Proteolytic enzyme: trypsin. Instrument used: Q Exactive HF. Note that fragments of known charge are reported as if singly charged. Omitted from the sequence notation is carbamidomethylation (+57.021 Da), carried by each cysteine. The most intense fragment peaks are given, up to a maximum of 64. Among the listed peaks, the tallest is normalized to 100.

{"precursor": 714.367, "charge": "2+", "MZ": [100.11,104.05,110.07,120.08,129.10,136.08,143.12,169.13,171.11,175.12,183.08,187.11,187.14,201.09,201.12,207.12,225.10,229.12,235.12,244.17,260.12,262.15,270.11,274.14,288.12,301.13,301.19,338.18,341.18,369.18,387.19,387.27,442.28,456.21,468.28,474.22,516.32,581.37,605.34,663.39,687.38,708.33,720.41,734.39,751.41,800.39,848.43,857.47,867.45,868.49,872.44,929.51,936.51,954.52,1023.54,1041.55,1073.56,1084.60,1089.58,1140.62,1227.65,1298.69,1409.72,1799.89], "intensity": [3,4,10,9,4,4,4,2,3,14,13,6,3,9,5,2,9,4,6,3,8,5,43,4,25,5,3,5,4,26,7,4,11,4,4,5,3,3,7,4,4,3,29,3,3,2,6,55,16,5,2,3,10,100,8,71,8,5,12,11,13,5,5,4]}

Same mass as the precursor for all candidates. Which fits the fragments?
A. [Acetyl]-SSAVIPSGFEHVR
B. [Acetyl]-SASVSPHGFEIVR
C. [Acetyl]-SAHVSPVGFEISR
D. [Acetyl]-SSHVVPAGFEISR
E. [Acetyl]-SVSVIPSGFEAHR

[Acetyl]-SASVSPHGFEIVR, choice B.

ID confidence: 99%
Assigned peaks:
110.07: Imm-H
120.08: Imm-F
175.12: y1
183.08: b2-H2O
187.11: SV internal
201.09: b2
207.12: PH-CO internal
235.12: PH internal
260.12: a3
270.11: b3-H2O
274.14: SVS internal
288.12: b3
369.18: b4-H2O
387.19: b4
387.27: y3
456.21: b5-H2O
474.22: b5
516.32: y4
663.39: y5
708.33: b7
720.41: y6
857.47: y7
936.51: y8-H2O
954.52: y8
1023.54: y9-H2O
1041.55: y9
1140.62: y10
1227.65: y11
1298.69: y12